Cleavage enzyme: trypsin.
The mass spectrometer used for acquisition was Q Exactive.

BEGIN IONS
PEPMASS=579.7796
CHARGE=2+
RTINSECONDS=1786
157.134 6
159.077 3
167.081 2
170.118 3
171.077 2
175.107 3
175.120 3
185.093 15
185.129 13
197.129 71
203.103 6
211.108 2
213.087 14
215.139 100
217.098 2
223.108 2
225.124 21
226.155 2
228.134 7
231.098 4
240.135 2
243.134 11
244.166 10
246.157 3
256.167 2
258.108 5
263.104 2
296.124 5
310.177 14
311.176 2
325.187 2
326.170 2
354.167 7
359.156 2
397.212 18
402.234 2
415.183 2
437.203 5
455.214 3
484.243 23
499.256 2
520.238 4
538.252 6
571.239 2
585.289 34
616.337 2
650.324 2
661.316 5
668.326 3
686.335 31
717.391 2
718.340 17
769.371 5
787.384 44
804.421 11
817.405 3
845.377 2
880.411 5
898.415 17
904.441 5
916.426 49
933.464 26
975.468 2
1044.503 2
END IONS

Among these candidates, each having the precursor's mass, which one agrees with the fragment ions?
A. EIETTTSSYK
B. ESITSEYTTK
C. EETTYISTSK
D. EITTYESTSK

A

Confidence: firm, 99%
Assignments:
mz,ion
310.177,y2
397.212,y3
484.243,y4
585.289,y5
686.335,y6
787.384,y7
916.426,y8
243.134,b2
668.326,y6-18
769.371,y7-18
898.415,y8-18
225.124,b2-18
354.167,b3-18
455.214,b4-18
215.139,a2
175.107,internal TT-28
185.093,internal TT-18
203.103,internal TT
213.087,internal ET-18
231.098,internal ET